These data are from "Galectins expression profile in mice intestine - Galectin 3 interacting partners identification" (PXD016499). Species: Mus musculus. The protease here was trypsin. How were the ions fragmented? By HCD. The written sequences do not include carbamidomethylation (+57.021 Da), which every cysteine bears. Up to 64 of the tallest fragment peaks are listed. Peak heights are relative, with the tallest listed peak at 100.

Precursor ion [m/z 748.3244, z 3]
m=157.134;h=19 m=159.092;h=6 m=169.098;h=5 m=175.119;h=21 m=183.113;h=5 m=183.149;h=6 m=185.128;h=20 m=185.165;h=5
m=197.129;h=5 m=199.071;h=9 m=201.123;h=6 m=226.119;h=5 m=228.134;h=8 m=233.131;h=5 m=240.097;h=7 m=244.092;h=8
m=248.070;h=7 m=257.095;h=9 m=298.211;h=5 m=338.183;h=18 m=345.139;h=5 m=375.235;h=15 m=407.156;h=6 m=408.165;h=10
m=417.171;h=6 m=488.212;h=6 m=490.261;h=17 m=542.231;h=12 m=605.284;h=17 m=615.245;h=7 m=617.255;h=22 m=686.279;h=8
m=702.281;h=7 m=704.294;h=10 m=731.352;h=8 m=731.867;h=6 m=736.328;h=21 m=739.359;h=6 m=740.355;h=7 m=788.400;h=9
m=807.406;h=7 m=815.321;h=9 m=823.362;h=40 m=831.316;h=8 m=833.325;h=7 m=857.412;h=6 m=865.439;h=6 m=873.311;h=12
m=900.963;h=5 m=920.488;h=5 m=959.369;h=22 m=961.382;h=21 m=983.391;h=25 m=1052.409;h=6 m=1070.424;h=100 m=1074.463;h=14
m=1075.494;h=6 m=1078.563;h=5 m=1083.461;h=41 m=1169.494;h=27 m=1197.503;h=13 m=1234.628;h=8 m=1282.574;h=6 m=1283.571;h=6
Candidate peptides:
1) (ac)-MTVNESEQLVSCSMDDTVR [85%]
Mods: acetylation on the N-terminus | Formula: C88H147N25O37S3 | Calculated mass: 2241.9552 Da | Mass error: -1.7 ppm | Share of listed intensity explained: 55% | Backbone bonds with an ion: 14 of 18 | From protein: WD repeat-containing protein 1 (Wdr1, O88342) | Protein's organism: Mus musculus
Peaks accounted for: 175.119 (y1) | 375.235 (y3) | 490.261 (y4) | 605.284 (y5) | 736.328 (y6) | 823.362 (y7) | 983.391 (y8) | 1070.424 (y9) | 1169.494 (y10) | 1282.574 (y11) | 488.212 (b4) | 617.255 (b5) | 704.294 (b6) | 833.325 (b7) | 961.382 (b8) | 1074.463 (b9) | 1052.409 (y9-H2O) | 257.095 (b2-H2O) | 686.279 (b6-H2O) | 815.321 (b7-H2O) | 183.113 (int(TV-H2O)) | 201.123 (int(TV)) | 244.092 (int(NE)) | 248.070 (int(SC)) | 345.139 (int(SEQ)) | 1283.571 (y11 isotope)